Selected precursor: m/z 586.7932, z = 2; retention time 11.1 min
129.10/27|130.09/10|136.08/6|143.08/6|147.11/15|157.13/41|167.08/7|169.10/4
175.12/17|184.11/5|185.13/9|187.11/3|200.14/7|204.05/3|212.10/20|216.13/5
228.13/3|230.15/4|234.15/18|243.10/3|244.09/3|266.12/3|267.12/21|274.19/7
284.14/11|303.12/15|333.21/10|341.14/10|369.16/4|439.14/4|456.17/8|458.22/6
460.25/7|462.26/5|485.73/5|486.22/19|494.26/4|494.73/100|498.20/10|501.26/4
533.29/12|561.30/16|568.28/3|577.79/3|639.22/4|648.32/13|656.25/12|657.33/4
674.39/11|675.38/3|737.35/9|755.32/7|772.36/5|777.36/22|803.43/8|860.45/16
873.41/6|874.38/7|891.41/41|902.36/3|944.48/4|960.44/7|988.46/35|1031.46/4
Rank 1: ALPNEDAEVSK
Conf.: near certain, 99%
Calculated monoisotopic mass: 1171.5721 Da | Matched intensity: 64% | Bond coverage: 9 of 10 | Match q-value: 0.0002 | Residues whose order the peaks leave open: A1-L2
Marked peaks:
mz,ion
129.10,y1-H2O
130.09,y1-NH3
147.11,y1
157.13,a2
169.10,int. VS-H2O
184.11,int. PN-CO
185.13,b2
187.11,int. VS
212.10,int. PN
216.13,y2-H2O
234.15,y2
333.21,y3
341.14,int. PNE
456.17,int. PNED
462.26,y4
485.73,y9-H2O 2+
486.22,y9-NH3 2+
494.73,y9 2+
533.29,y5
577.79,precursor-H2O 2+
648.32,y6
656.25,int. PNEDAE
777.36,y7
874.38,y8-NH3
891.41,y8
988.46,y9

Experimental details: The enzyme used for digestion was trypsin. Instrument and fragmentation method: Q Exactive HF, HCD.